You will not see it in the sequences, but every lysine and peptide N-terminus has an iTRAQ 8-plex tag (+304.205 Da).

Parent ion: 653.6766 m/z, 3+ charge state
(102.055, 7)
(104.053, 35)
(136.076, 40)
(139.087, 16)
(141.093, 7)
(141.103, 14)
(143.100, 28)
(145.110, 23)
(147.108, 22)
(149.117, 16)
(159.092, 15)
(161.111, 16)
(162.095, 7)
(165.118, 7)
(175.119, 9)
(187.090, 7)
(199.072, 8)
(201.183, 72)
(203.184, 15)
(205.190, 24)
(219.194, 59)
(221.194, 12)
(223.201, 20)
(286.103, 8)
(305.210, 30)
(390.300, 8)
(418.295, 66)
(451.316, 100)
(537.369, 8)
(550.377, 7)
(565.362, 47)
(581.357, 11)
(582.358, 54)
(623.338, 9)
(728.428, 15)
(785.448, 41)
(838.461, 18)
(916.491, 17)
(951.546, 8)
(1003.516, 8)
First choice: LFYGMSSDTAMK
How sure: 99%
Runners-up: none found
Modifications: only the fixed ones; Calculated monoisotopic mass: 1958.0103 Da; Matched intensity: 50%; Precursor neutral mass: 1958.008 Da; Residues the ladder does not order: S7-A10
Interpreted peaks:
(102.055, 7) <?>
(104.053, 35) <imm. M>
(136.076, 40) <imm. Y>
(139.087, 16) <?>
(141.093, 7) <?>
(141.103, 14) <?>
(143.100, 28) <?>
(145.110, 23) <?>
(147.108, 22) <?>
(149.117, 16) <?>
(159.092, 15) <?>
(161.111, 16) <?>
(162.095, 7) <?>
(165.118, 7) <?>
(175.119, 9) <?>
(187.090, 7) <?>
(199.072, 8) <?>
(201.183, 72) <?>
(203.184, 15) <?>
(205.190, 24) <?>
(219.194, 59) <?>
(221.194, 12) <?>
(223.201, 20) <?>
(286.103, 8) <?>
(305.210, 30) <whole tag>
(390.300, 8) <a1>
(418.295, 66) <b1>
(451.316, 100) <y1>
(537.369, 8) <a2>
(550.377, 7) <?>
(565.362, 47) <b2>
(581.357, 11) <?>
(582.358, 54) <y2>
(623.338, 9) <?>
(728.428, 15) <b3>
(785.448, 41) <b4>
(838.461, 18) <?>
(916.491, 17) <b5>
(951.546, 8) <?>
(1003.516, 8) <b6>

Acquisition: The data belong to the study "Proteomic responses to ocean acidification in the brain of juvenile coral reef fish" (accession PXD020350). Organism: Acanthochromis polyacanthus. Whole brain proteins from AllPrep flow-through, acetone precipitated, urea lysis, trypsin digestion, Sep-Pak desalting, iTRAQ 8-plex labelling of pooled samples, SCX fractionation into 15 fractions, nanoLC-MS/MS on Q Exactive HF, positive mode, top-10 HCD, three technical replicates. Experimental condition: material: whole brain; time: juvenile, 5 weeks old; extract: protein, tryptic peptides, SCX fractionated; mixed channels: control and elevated CO2 (short-term, long-term, inter-generational) for sensitive and tolerant parental phenotypes. The proteins were cleaved with trypsin. Which instrument? Q Exactive HF.